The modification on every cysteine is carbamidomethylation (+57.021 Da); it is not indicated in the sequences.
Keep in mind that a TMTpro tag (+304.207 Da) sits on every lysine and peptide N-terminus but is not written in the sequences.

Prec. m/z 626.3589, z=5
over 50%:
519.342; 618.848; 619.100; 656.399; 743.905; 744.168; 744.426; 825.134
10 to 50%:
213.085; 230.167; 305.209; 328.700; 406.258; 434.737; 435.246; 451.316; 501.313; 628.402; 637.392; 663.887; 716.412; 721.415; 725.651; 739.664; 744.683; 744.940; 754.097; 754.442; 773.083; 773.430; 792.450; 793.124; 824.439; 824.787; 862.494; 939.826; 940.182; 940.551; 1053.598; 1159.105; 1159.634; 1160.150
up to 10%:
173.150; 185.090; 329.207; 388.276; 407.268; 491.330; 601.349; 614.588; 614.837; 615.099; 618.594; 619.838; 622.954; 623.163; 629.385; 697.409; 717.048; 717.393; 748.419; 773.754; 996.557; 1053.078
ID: TLHPDLGTDKDKEQWK, very high
Mods: only the fixed ones | Share of listed intensity explained: 35% | Cleavages seen: 11 of 15 | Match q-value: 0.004 | Source protein: L-lactate dehydrogenase A chain (LDHA, P00338) | Location: 213-228
Ion assignments: whole tag = 305.209; b(3)^2 = 328.700; b(1) = 406.258; b(5)^2 = 434.737; y(1) = 451.316; b(2) = 519.342; precursor-17^5 = 622.954; a(3) = 628.402; y(2) = 637.392; b(3) = 656.399; y(5)^2 = 663.887; y(9)^3 = 697.409; y(10)^3 = 716.412; y(6)^2 = 721.415; y(3)-17 = 748.419; y(11)^3 = 754.097; y(12)^3 = 792.450; y(13)^3 = 824.787

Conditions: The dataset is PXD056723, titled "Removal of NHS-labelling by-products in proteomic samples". The study covers Homo sapiens and Bos taurus. Sample details: strain: Expi293; material: cell line tryptic peptides; treatment: Tris quench. Digest: trypsin. The peptide ions were fragmented by HCD; the mass spectrometer was Orbitrap Ascend.